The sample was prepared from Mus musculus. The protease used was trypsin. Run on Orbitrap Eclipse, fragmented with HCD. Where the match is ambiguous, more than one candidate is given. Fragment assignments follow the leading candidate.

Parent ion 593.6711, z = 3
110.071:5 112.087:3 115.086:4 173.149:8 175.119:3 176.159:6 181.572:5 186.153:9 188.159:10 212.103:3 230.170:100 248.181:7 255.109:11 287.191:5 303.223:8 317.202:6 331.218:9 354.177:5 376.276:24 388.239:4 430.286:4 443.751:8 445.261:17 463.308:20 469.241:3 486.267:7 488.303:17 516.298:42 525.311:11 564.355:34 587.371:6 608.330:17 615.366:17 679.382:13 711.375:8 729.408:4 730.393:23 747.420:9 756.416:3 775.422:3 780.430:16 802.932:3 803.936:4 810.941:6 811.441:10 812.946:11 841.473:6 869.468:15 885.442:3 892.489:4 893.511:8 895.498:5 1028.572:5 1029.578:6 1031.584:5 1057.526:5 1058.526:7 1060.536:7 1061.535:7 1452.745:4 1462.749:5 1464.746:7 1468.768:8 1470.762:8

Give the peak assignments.
y1 at 376.276 | y2 at 463.308 | y3 at 564.355 | y4 at 679.382 | y5 at 780.430 | y6 at 893.511 | y7²⁺ at 525.311 | b1 at 331.218 | b2 at 388.239 | b3 at 445.261 | b4 at 516.298 | b5 at 615.366 | b6 at 730.393 | b7²⁺ at 443.751 | b10²⁺ at 608.330 | b7-NH3 at 869.468 | a1 at 303.223 | a4 at 488.303 | a5 at 587.371 | internal-DRLT at 486.267 | imm R-NH3 at 112.087 | whole tag at 230.170

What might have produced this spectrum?
1. (tmt)-TGGAVDRLTDTSK(tmt)	0.99

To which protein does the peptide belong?
Tubulin polymerization-promoting protein family member 3 (Tppp3, Q9CRB6), residues 118 to 130.